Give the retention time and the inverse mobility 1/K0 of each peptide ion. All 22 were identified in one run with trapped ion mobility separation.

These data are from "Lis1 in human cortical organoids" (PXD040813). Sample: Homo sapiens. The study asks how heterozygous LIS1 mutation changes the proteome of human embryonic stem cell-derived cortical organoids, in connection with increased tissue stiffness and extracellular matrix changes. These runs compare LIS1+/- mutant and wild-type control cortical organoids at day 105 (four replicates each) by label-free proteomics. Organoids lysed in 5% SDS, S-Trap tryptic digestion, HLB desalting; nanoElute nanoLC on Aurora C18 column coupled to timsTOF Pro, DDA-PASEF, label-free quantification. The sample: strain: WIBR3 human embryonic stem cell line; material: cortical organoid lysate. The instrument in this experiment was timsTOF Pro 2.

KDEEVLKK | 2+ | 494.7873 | 0.5 min | 0.788
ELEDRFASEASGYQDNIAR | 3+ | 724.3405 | 44.9 min | 0.854
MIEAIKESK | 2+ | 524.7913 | 12.3 min | 0.851
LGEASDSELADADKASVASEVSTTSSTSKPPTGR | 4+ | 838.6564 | 42.0 min | 1.021
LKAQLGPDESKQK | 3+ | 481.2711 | 8.4 min | 0.745
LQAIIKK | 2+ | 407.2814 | 9.8 min | 0.727
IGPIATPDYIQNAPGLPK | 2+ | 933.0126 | 62.4 min | 1.108
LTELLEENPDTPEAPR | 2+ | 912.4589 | 48.4 min | 1.076
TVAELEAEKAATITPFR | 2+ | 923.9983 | 52.3 min | 1.124
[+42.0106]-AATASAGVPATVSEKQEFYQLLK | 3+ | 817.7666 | 67.0 min | 1.015
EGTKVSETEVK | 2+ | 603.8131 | 6.9 min | 0.886
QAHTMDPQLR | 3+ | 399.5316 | 11.7 min | 0.717
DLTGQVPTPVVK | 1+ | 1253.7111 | 45.7 min | 1.526
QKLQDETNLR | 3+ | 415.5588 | 12.2 min | 0.736
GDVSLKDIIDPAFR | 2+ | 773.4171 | 63.4 min | 1.023
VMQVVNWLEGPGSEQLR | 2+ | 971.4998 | 69.0 min | 1.123
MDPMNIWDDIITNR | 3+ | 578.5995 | 87.8 min | 0.798
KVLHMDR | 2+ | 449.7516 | 4.0 min | 0.801
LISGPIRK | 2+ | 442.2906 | 11.7 min | 0.805
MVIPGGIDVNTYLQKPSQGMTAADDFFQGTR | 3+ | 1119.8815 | 80.8 min | 1.098
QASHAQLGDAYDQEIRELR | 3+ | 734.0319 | 40.9 min | 0.964
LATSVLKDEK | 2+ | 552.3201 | 15.1 min | 0.888